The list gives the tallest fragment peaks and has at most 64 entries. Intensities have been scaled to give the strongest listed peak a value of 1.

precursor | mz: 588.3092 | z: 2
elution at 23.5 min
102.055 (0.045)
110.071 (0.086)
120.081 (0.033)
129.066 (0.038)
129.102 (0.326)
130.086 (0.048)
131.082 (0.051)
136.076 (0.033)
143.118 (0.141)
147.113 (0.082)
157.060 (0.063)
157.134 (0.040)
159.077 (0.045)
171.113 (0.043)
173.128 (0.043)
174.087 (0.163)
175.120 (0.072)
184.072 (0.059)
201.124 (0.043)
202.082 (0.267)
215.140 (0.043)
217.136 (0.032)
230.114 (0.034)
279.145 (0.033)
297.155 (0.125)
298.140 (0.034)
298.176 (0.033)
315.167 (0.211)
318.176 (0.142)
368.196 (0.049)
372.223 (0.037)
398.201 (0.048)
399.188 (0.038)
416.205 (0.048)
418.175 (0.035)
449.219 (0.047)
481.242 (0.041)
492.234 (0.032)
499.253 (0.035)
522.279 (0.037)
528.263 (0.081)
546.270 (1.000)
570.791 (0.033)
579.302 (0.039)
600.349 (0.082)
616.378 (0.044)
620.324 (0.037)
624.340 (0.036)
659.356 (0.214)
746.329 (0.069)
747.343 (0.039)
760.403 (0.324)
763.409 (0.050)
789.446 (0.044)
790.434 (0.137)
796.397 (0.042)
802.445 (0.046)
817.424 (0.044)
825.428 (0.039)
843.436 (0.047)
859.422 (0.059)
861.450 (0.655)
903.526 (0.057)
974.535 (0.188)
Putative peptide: NSLTTLPMGGGK
Probability correct: 99%
Elemental formula: C49H86N14O17S; Theoretical neutral mass: 1174.6016 Da; Mass error: +1.9 ppm; Intensity explained: 68%; Backbone bonds with an ion: 8 of 11; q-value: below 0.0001; From protein: Glutamate dehydrogenase (Amuc_2051, B2UP90); Species: Akkermansia muciniphila; Precursor neutral mass: 1174.604 Da; Order not fixed by the main ion series: N1-S2
Annotated peaks:
* 546.27 = y6
* 861.45 = y9
* 129.10 = y1-H2O
* 760.40 = y8
* 202.08 = b2
* 659.36 = y7
* 315.17 = b3
* 974.54 = y10
* 174.09 = a2
* 318.18 = y4
* 297.16 = b3-H2O
* 147.11 = y1
* 184.07 = b2-H2O
* 130.09 = y1-NH3
* 398.20 = b4-H2O
* 449.22 = y5
* 843.44 = y9-H2O
* 201.12 = internal SL
* 173.13 = internal SL-CO
* 215.14 = internal LT
* 579.30 = precursor-H2O++
* 399.19 = b4-NH3
* 522.28 = y11-H2O++
* 499.25 = b5-H2O
* 298.14 = b3-NH3

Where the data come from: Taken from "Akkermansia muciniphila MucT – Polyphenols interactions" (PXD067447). The sample was sourced from Akkermansia muciniphila ATCC BAA-835. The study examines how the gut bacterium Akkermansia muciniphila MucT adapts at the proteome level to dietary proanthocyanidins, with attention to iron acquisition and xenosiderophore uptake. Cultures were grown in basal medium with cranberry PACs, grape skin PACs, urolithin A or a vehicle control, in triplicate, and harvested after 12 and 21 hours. Protease for the digest: trypsin. Measured on Orbitrap Exploris 480 (HCD).